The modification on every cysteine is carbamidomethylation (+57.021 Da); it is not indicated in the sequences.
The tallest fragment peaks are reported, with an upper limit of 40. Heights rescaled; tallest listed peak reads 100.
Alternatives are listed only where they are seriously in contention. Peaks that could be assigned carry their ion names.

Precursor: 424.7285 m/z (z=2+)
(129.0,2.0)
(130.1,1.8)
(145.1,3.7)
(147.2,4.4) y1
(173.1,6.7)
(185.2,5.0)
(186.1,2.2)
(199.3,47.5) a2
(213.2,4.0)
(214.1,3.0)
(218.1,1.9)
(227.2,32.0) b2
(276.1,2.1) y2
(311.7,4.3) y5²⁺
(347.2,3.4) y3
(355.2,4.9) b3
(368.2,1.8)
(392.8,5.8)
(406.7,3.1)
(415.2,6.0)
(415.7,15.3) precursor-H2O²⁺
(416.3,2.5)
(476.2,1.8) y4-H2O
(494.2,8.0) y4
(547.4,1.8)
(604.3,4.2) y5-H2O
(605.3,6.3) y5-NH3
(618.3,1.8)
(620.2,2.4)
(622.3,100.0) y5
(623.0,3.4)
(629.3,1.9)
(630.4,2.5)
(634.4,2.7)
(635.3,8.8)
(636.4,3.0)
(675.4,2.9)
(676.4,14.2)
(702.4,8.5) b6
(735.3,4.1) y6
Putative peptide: LIQM[+15.9949]AEK [0.99]
Elemental formula: C36H65N9O12S
Calculated mass: 847.4473 Da
Precursor error: -5.8 ppm
Intensity explained: 72%
Neutral mass: 847.442 Da
Residues whose order the peaks leave open: none

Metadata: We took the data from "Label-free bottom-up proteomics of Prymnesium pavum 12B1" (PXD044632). organism=Prymnesium parvum. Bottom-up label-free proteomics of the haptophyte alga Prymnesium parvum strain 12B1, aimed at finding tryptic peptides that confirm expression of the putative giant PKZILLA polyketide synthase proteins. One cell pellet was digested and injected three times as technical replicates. Conditions of this sample: strain: 12B1; material: lyophilized cell pellet; extract: tryptic peptides (urea/SDS lysate). The protease used was trypsin. Spectra were acquired by CID fragmentation; the instrument was Orbitrap Fusion. Low-resolution MS/MS; allow 0.5 m/z on fragment masses.